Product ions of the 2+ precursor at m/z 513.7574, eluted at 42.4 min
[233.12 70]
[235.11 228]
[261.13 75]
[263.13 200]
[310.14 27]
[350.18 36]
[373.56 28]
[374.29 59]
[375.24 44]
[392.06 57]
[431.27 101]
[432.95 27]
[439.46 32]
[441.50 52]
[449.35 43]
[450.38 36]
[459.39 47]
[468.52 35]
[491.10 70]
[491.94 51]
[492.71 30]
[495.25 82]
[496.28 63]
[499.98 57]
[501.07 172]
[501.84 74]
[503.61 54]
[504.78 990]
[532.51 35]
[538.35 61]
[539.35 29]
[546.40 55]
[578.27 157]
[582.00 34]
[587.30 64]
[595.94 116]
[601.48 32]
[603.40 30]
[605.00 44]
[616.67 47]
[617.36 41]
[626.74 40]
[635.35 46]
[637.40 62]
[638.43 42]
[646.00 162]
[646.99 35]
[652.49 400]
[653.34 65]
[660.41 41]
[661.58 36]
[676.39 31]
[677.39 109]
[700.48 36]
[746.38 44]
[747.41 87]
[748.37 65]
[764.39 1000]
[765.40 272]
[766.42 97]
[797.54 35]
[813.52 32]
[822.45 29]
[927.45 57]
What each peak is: 261.13 y2+ | 578.27 y4+ | 677.39 y5+ | 764.39 y6+ | 927.45 y7+ | 263.13 b2+ | 350.18 b3+ | 449.35 b4+ | 635.35 b5+ | 746.38 y6-H2O+ | 747.41 y6-NH3+ | 431.27 b4-H2O+ | 617.36 b5-H2O+ | 235.11 a2+ | 504.78 precursor-H2O++ | 765.40 y6+ isotope
First choice: VYSVWMNK, very strong, 99%
Molecular formula: C48H71N11O12S
Theoretical neutral mass: 1025.5004 Da
Mass error: -0.2 ppm
Protein: M18 family aminopeptidase (SAMN02745229_02352, A0A1M5ZKM1)
Protein positions: 70-77
Organism: Butyrivibrio fibrisolvens
Observed mass: 1025.500 Da
Order not fixed by the main ion series: N7-K8

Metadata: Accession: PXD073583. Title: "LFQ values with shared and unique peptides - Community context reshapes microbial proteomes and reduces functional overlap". Recorded for this sample: medium: YCFA medium. Protease for the digest: trypsin. The fragmentation method was CID. Fragment masses are of low resolution, good to about 0.5 m/z.